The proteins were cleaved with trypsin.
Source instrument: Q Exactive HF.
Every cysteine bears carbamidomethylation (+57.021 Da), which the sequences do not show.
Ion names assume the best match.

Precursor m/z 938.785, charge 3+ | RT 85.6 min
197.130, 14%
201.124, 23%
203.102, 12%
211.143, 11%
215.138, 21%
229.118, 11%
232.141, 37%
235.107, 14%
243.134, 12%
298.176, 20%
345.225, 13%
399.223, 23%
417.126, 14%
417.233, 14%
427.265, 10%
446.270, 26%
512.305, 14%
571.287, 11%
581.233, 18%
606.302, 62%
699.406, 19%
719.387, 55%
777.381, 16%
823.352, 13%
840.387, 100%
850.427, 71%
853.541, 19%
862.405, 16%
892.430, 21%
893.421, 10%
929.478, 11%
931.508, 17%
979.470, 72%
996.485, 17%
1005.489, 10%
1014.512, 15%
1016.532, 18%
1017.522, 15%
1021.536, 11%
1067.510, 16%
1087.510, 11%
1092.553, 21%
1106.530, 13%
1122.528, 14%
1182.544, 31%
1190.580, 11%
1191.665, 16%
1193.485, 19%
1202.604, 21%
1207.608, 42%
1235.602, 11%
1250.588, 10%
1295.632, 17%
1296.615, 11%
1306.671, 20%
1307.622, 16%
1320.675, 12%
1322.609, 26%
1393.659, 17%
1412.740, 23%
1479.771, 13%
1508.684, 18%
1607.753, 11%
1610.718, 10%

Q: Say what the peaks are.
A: y2 (232.141), y3 (345.225), y4 (446.270), y5 (606.302), y6 (719.387), y7 (850.427), y8 (979.470), y9 (1092.553), y11 (1322.609), y12 (1393.659), y13 (1508.684), b2 (203.102), b4 (417.233), b9 (931.508), b11 (1207.608), b12 (1306.671), b3-H2O (298.176), b4-H2O (399.223), b5-H2O (512.305), b11-NH3 (1190.580), int TI-H2O (197.130), int EV-CO (201.124), int TI (215.138), int EV (229.118), int LE (243.134), int DADD (417.126)

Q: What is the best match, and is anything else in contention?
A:
#1 TTITIGDKTFEVDADDLEMLCTLGR (high)

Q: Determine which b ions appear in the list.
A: b2, b4, b9, b11 and b12.

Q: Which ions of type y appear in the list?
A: y2, y3, y4, y5, y6, y7, y8, y9, y11, y12 and y13.

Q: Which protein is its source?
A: mitogen-activated protein kinase kinase (100120952, A0A7M7QY60), residues 34 to 58.